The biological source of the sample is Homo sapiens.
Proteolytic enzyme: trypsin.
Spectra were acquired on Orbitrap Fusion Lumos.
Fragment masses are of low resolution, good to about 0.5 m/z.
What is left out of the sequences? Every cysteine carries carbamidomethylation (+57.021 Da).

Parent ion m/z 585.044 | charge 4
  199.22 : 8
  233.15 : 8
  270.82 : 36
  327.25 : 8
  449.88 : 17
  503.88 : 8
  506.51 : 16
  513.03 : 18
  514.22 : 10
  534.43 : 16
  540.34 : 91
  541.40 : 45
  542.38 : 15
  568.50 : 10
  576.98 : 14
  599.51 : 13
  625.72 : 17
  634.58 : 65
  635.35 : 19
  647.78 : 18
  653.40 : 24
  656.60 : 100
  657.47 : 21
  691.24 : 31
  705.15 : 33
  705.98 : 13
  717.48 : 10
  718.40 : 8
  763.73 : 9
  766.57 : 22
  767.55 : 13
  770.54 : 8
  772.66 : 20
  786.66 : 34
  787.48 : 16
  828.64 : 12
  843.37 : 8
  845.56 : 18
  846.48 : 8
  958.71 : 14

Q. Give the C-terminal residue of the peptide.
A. R = arginine.

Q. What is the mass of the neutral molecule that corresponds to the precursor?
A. Computed: 2336.147 Da. Method: (m/z − 1.00728) × 4.

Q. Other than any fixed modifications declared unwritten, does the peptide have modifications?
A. No, none.

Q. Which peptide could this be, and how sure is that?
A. DRFDVHQLANDPYLLPHMR (very strong)

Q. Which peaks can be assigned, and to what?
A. y4 540.34, y4^2 270.82, y5 653.40, y5^2 327.25, y6 766.57, b4 534.43, b6 770.54, b7^2 449.88, b8^2 506.51, b11^2 656.60, b12^2 705.15, b13^2 786.66, b14^2 843.37, y6+i 767.55